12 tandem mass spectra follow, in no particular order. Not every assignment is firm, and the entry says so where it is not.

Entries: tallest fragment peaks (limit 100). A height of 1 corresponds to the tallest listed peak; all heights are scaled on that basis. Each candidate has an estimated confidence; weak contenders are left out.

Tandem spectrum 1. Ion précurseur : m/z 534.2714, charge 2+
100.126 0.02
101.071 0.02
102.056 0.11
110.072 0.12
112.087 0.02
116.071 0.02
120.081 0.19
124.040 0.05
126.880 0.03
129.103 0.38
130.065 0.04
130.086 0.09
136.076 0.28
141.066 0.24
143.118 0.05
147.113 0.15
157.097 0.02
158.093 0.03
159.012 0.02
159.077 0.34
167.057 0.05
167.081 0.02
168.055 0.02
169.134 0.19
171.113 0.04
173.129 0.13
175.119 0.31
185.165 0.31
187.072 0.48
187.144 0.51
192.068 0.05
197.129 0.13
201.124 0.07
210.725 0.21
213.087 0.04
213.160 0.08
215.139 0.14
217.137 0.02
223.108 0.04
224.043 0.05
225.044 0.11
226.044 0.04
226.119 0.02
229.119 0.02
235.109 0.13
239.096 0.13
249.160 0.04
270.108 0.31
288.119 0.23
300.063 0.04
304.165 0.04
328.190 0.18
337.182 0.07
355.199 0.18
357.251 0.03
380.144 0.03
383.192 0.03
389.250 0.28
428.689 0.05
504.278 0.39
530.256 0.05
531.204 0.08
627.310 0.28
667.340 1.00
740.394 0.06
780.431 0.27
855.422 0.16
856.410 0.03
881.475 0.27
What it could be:
* GETLYDTIR (99%)
Fragment annotation: y5 667.340, internal TL-CO 187.144, b2 187.072, y4 504.278, a2 159.077, y1 175.119, b3-H2O 270.108, Y immonium 136.076, y3 389.250, y7 881.475, y6 780.431, b3 288.119, internal TL 215.139, internal TL-H2O 197.129, E immonium 102.056, internal YDT 380.144, b4-H2O 383.192, y1-NH3 158.093, R-NH3 immonium 112.087

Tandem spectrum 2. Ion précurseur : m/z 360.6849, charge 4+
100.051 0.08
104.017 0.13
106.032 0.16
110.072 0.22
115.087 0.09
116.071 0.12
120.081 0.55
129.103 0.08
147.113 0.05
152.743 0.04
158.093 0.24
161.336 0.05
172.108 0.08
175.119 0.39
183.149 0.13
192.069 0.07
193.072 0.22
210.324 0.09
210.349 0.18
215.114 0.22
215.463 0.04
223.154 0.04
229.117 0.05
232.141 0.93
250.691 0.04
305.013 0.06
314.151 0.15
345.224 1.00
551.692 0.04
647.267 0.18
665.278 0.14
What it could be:
* EFHHNPFSVLGR (90%)
Fragment annotation: y3 345.224, y2 232.141, F immonium 120.081, y1 175.119, y1-NH3 158.093, H immonium 110.072, y2-NH3 215.114, b5-H2O 647.267, b5 665.278

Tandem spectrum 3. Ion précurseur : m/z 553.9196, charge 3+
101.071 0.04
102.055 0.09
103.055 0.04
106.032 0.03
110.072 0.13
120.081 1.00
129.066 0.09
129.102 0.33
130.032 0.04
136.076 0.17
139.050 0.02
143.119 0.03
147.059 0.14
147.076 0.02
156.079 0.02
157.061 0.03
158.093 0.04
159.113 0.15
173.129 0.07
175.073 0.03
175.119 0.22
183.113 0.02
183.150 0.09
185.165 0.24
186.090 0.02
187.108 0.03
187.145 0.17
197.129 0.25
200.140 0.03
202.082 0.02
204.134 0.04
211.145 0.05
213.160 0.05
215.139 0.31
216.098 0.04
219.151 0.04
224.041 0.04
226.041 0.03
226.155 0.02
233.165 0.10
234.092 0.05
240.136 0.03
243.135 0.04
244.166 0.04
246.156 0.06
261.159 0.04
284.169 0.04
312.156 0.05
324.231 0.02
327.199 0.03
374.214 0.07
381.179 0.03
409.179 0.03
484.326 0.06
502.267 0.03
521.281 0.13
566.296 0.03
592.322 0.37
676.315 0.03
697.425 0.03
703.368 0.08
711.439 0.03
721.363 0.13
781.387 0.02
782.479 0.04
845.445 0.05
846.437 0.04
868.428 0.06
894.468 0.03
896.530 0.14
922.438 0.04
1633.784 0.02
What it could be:
* EISSC[+71.0371]SNFEAFQAR (90%)
Fragment annotation: F immonium 120.081, y5 592.322, a2 215.139, y1 175.119, y4 521.281, y6 721.363, a1 102.055, y3 374.214, y2 246.156, y7 868.428, b3-H2O 312.156, b2 243.135, Q immonium 101.071, y1-NH3 158.093, internal SS-H2O 157.061, internal SS 175.073, internal SN 202.082, internal SS-CO 147.076

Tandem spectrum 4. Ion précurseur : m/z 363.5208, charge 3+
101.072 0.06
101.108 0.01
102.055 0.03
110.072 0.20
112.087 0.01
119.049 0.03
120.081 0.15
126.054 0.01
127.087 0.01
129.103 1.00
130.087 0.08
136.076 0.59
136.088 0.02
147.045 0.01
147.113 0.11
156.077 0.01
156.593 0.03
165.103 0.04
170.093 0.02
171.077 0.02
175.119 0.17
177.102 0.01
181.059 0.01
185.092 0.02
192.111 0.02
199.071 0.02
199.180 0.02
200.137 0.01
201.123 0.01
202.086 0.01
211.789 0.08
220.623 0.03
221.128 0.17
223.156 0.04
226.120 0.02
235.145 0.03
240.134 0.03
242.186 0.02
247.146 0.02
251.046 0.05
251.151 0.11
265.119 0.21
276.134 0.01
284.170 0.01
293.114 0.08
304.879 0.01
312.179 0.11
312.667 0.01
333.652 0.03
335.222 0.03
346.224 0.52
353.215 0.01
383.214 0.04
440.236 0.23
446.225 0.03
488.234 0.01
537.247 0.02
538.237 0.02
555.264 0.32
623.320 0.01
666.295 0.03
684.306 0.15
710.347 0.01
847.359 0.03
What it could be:
* KLESHGDFR (30%)
* another sequence or form (70%)
Fragment annotation: H immonium 110.072, y1 175.119, F immonium 120.081, y7 847.359, E immonium 102.055, b2 242.186, R-NH3 immonium 112.087, b3-H2O 353.215, a1 101.108

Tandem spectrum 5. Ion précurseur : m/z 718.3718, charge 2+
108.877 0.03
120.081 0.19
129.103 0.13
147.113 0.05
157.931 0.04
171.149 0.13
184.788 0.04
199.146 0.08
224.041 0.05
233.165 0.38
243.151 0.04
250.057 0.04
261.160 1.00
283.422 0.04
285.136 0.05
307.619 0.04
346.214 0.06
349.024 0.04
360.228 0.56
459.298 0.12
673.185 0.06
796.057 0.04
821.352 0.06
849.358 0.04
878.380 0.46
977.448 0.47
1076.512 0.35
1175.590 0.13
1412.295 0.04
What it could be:
* LFVVVGC[+71.0371]GGDRDK (90%)
Fragment annotation: b2 261.160, b3 360.228, y9 977.448, y8 878.380, a2 233.165, y10 1076.512, F immonium 120.081, y11 1175.590, internal VV-CO 171.149, y1-H2O 129.103, b4 459.298, internal VV 199.146, internal FVV 346.214, y7 821.352, y1 147.113, b2-H2O 243.151

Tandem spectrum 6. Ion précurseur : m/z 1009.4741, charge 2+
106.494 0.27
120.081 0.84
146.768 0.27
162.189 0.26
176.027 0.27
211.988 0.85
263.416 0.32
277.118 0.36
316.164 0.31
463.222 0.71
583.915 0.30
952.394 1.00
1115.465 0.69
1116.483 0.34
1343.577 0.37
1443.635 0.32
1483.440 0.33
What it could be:
* VSFEIVDLYGSDEEM(ox)LR (90%)
Fragment annotation: y8 952.394, F immonium 120.081, b4 463.222, y9 1115.465, y11 1343.577, internal FE 277.118, b3-H2O 316.164

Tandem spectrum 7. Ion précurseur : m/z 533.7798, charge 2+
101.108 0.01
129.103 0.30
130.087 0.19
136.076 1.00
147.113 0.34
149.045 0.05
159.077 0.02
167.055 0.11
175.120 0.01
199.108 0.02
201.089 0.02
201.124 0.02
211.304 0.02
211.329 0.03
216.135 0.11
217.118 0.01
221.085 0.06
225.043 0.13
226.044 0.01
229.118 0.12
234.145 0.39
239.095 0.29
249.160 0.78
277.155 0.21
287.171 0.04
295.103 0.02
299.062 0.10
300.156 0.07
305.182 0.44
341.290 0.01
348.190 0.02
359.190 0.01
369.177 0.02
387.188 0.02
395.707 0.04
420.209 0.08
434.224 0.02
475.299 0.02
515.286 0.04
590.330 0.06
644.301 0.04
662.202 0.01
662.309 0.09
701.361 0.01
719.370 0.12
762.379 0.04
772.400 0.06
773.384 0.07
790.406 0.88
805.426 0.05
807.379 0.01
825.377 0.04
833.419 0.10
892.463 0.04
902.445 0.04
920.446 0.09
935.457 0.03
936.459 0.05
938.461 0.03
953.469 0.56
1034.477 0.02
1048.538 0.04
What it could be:
* LYAEREASK (99%)
Fragment annotation: Y immonium 136.076, y7 790.406, a2 249.160, y8 953.469, y3 305.182, y2 234.145, y1 147.113, y1-H2O 129.103, b2 277.155, y1-NH3 130.087, y6 719.370, y2-H2O 216.135, b7 833.419, b8 920.446, y7-NH3 773.384, y7-H2O 772.400, y5 590.330, a7 805.426, b6 762.379, y3-H2O 287.171, y7^2 395.707, b8-H2O 902.445, y8-H2O 935.457, internal AS 159.077, b3 348.190, y4 434.224, internal AE 201.089, y2-NH3 217.118, K immonium 101.108, y6-H2O 701.361

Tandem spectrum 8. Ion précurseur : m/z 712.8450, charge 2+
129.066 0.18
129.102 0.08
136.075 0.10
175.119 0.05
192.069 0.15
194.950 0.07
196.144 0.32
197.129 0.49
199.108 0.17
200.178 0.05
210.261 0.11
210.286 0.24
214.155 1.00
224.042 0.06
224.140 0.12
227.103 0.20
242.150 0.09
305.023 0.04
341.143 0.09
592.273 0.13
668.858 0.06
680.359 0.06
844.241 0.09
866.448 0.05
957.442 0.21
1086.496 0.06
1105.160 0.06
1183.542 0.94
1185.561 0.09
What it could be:
* QIPENYTMTATR (90%)
Fragment annotation: a2 214.155, y10 1183.542, y8 957.442, internal PE 227.103, internal PE-CO 199.108, y10^2 592.273, b2-H2O 224.140, Y immonium 136.075, b2 242.150, internal PEN 341.143, y9 1086.496, y1 175.119

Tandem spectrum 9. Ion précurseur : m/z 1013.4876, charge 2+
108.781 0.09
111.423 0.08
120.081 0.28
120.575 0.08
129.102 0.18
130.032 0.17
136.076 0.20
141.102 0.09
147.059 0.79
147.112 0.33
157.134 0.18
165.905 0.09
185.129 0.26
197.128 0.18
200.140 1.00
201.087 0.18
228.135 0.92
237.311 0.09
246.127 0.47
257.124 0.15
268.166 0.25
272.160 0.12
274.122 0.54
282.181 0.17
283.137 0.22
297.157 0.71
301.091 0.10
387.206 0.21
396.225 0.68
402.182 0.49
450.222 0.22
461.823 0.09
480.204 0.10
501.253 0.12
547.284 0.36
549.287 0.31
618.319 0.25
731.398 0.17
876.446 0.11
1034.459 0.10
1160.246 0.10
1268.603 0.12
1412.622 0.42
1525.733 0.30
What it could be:
* NIC[+71.0371]VIGSC[+71.0371]SMDLVVTSDK (90%)
Fragment annotation: a2 200.140, b2 228.135, b3 402.182, y13 1412.622, y1 147.112, y5 549.287, y14 1525.733, y4 450.222, internal IC[+71.0371]V 387.206, y1-H2O 129.102, b4 501.253, y11 1268.603

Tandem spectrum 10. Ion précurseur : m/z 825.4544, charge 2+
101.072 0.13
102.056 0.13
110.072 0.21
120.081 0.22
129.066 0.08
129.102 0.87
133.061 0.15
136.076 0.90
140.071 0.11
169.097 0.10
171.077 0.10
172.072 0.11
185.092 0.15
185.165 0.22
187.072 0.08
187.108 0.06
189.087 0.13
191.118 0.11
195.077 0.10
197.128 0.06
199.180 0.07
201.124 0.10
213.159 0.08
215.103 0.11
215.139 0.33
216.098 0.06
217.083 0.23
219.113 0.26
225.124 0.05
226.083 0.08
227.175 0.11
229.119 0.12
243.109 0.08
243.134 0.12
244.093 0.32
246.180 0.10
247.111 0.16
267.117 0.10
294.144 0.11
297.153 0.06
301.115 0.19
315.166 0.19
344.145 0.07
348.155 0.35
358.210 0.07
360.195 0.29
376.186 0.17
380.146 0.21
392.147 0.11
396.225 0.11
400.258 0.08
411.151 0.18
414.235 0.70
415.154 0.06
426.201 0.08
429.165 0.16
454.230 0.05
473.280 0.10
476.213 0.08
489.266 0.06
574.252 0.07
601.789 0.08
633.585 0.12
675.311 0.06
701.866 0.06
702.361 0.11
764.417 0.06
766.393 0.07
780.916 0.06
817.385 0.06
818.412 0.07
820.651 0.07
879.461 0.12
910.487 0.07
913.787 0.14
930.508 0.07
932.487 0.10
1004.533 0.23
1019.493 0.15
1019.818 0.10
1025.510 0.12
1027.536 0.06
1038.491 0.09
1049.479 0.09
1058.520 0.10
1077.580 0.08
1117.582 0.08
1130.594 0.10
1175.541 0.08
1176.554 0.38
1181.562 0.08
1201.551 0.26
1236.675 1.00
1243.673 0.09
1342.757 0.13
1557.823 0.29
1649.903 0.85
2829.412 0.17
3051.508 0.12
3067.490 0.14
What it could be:
* ADKVPFIIFTASGGAR (90%)
Fragment annotation: y12 1236.675, p 1649.903, b4 414.235, y4 360.195, F immonium 120.081, b3 315.166, y9 879.461, b4-H2O 396.225, b2 187.072, y8 766.393, b3-H2O 297.153

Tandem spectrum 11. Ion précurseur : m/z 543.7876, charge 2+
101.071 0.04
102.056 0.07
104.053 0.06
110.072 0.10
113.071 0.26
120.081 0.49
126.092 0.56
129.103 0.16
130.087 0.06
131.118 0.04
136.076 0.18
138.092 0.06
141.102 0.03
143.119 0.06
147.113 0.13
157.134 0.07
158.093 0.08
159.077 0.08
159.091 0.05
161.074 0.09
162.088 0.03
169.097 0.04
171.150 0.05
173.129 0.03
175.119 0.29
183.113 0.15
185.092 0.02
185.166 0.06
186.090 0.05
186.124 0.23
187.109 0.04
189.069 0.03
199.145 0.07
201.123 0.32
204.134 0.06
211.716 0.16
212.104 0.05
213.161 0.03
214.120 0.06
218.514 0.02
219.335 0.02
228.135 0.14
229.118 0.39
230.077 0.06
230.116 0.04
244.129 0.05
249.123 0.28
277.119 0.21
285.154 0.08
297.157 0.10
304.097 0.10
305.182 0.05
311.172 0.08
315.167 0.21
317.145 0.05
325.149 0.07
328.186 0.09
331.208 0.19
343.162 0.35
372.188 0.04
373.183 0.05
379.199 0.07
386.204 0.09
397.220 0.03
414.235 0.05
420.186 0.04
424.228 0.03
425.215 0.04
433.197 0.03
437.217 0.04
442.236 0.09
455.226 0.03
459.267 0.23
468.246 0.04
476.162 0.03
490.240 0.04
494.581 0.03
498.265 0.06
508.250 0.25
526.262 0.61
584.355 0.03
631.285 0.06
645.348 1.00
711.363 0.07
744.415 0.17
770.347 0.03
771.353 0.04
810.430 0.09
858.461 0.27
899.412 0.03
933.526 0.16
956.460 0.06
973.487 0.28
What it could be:
* LDNVWQGVR (99%)
Fragment annotation: y5 645.348, b2 229.118, b3 343.162, a2 201.123, y1 175.119, y8 973.487, y7 858.461, y4 459.267, a3 315.167, y3 331.208, y6 744.415, y1-NH3 158.093, internal QGV 285.154, b3-H2O 325.149, y8-NH3 956.460, W immonium 159.091, Q immonium 101.071

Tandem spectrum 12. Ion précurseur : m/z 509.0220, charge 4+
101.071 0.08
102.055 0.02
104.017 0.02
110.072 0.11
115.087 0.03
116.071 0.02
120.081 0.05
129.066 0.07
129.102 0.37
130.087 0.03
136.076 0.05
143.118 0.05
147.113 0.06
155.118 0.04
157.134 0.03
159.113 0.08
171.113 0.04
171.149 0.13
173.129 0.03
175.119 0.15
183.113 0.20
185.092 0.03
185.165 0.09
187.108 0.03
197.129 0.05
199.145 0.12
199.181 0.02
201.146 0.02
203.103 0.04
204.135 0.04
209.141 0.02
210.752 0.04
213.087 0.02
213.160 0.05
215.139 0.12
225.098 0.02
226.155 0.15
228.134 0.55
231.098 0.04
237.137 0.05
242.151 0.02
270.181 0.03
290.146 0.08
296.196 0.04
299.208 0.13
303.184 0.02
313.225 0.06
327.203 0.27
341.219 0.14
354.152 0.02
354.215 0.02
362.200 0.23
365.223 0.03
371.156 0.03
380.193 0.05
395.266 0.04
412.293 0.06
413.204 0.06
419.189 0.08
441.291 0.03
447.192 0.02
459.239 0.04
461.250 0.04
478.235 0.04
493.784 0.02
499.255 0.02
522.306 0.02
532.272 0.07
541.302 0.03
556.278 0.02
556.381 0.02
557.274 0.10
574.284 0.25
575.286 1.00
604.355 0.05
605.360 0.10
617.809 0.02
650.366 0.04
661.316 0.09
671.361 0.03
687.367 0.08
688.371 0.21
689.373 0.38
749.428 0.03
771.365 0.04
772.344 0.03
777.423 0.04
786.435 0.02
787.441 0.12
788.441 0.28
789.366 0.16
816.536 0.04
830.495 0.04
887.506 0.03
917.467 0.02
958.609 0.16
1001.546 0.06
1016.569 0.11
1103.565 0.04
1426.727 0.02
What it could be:
* ELHVKPSIDPKQEIEDR (90%)
Fragment annotation: y1 175.119, a2 215.139, H immonium 110.072, y5 661.316, y2 290.146, Q immonium 101.071, y3 419.189, y4 532.272, b9-H2O 1001.546, b3 380.193, y6-H2O 771.365, y7^2 459.239, b4-H2O 461.250, y6-NH3 772.344, b8-NH3 887.506, y12 1426.727, y8-NH3^2 499.255, y7 917.467, a1 102.055, y9-H2O^2 556.278

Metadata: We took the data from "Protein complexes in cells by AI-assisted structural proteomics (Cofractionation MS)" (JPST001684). Sample species: Bacillus subtilis subsp. subtilis str. 168. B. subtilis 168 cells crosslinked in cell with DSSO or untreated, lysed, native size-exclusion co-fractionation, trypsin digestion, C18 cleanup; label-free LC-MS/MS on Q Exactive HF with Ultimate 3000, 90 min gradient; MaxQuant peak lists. Digest: trypsin.